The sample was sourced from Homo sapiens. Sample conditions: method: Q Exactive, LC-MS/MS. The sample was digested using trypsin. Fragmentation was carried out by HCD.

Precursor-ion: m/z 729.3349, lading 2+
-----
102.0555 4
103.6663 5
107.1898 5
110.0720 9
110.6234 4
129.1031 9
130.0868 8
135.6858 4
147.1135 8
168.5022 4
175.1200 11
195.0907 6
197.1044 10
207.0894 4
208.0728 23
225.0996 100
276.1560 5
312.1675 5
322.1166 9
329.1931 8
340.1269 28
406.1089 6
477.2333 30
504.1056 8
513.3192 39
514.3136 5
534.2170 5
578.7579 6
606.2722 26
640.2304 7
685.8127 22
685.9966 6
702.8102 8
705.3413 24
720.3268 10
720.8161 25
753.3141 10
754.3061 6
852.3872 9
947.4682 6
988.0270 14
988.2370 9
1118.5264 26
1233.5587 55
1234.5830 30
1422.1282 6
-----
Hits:
  SHN(deam)GNELVESNEK (near certain, 99%)
Modified residues: deamidation on N3
Theoretical neutral mass: 1456.6430 Da
Mass error: +8.4 ppm
Share of listed intensity explained: 67%
Bond coverage: 10 of 12
From protein: Paternally-expressed gene 3 protein (PEG3, Q9GZU2)
Protein positions: 846-858
Organism: Homo sapiens
Measured neutral mass: 1456.655 Da
Order not shown by the fragments: G4-N5, S10-N11
Fragment assignments: 102.0555 [imm E], 110.0720 [imm H], 129.1031 [y1-H2O], 130.0868 [y1-NH3], 147.1135 [y1], 197.1044 [a2], 207.0894 [b2-H2O], 225.0996 [b2], 276.1560 [y2], 322.1166 [b3-H2O], 340.1269 [b3], 477.2333 [y4], 606.2722 [y5], 640.2304 [b6], 685.8127 [y12²⁺], 705.3413 [y6], 720.3268 [prec-H2O²⁺], 720.8161 [prec-NH3²⁺], 753.3141 [b7], 852.3872 [b8], 947.4682 [y8], 1118.5264 [y10], 1233.5587 [y11]